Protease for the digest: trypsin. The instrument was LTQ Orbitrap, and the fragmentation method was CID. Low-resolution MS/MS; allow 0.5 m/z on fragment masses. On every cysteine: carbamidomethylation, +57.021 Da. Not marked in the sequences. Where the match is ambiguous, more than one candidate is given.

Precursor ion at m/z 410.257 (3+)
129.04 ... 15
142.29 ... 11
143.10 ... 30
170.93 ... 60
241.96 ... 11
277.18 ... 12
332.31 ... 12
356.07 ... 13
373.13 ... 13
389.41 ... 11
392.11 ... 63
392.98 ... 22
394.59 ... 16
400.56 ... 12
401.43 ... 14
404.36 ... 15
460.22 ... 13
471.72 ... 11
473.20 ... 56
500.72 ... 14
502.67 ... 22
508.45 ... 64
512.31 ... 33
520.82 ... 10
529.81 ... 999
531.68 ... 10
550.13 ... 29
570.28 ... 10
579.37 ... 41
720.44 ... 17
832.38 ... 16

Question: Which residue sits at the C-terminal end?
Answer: The residue is lysine (K).

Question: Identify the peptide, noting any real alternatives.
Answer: AVLITDKDLIK [high]

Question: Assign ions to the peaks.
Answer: 473.20 = y8++ | 529.81 = y9++ | 579.37 = y10++ | 170.93 = b2 | 143.10 = a2

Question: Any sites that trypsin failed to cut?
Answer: 1 (after K7).

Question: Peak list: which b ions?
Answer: b2.

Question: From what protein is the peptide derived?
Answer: Lactaldehyde reductase (C8U37_110110, A0A2T5IK45), residues 33 to 43.

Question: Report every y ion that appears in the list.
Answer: y8, y9 and y10.